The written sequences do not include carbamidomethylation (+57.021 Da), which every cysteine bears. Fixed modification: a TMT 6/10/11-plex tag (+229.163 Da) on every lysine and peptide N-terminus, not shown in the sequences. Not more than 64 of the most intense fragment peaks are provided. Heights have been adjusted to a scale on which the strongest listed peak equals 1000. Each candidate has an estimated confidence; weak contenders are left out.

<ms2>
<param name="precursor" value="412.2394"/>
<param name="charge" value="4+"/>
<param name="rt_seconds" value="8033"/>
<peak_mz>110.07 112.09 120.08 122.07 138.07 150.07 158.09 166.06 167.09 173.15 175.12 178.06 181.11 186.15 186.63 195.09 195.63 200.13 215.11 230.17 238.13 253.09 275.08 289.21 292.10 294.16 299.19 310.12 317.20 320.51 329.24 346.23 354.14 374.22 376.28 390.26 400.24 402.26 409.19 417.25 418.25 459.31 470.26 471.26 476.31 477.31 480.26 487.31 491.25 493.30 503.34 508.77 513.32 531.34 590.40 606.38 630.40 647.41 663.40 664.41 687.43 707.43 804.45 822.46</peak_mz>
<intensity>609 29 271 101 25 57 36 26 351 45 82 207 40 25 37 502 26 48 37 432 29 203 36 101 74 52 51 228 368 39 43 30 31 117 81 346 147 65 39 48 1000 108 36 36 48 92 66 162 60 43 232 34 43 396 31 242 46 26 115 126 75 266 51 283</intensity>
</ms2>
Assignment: STLVGHDTFT[Dehydrated]K
Probability: 85%
Mods: dehydration on T10
Chemical formula: C69[13C]8H122N16[15N]2O21
Monoisotopic mass: 1644.9241 Da
Error: +2.7 ppm
Intensity explained: 77%
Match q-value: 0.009
Species: Streptomyces avidinii
Residues the ladder does not order: none
Interpreted peaks:
- imm. H, 110.07
- imm. F, 120.08
- int GH-CO, 167.09
- int GH, 195.09
- whole tag, 230.17
- int HD, 253.09
- a1, 289.21
- int VGH, 294.16
- int GHD, 310.12
- b1, 317.20
- y6^3, 320.51
- int HDT, 354.14
- y1, 376.28
- a2, 390.26
- b2-H2O, 400.24
- int VGHD, 409.19
- b2, 418.25
- y2, 459.31
- b7^2, 470.26
- y6-H2O^2, 471.26
- y6^2, 480.26
- a3, 503.34
- y7^2, 508.77
- b3-H2O, 513.32
- b3, 531.34
- y3, 606.38
- b4, 630.40
- b5, 687.43
- y4, 707.43
- y5-H2O, 804.45
- y5, 822.46

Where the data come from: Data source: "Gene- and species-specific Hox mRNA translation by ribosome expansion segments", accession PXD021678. Source species: Mus musculus. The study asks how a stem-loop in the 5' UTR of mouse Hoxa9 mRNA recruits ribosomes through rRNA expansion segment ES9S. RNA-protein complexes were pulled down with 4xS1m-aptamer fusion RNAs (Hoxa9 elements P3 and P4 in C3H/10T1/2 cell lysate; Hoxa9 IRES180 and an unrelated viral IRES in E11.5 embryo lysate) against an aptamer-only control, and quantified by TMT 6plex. Sample conditions: strain: C3H/10T1/2; material: cell lysate; extract: 4xS1m aptamer RNA pulldown, RNase A eluate. Proteolysis: trypsin. Peptides were fragmented with HCD and the spectra were recorded on LTQ Orbitrap Elite.